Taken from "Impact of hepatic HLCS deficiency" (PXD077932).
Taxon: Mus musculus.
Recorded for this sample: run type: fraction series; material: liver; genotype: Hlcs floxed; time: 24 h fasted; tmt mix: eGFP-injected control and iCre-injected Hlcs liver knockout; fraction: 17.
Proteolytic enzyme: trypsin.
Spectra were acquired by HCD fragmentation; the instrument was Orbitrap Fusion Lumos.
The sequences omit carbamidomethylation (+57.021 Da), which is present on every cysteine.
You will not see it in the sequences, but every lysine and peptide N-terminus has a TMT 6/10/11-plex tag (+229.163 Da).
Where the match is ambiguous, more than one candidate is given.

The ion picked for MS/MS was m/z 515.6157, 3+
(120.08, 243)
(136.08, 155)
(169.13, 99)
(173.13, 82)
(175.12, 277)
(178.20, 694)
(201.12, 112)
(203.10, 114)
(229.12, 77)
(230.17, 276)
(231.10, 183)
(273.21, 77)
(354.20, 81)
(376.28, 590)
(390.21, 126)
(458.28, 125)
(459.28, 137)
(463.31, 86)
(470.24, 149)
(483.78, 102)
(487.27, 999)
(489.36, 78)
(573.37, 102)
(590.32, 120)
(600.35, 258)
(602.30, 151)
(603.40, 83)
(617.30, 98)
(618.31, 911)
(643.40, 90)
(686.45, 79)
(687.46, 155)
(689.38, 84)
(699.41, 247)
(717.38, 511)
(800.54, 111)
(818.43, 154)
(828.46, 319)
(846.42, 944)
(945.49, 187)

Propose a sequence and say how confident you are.
AGEMVEVLPSQR (prob. 0.99)

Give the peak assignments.
175.12 y1, 201.12 internal VE-CO, 229.12 internal VE, 230.17 tag ion, 273.21 a1, 390.21 y3, 459.28 a3, 470.24 y4-NH3, 590.32 a4, 600.35 y5, 618.31 b4, 689.38 a5, 699.41 y6, 717.38 b5, 818.43 a6, 828.46 y7, 846.42 b6, 945.49 b7

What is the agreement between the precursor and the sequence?
From the calculated m/z, 515.6150, an error of +1.4 ppm follows.

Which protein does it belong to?
SEC14-like protein 4 (Sec14l4, Q8R0F9), residues 330 to 341.

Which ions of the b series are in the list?
b4, b5, b6 and b7.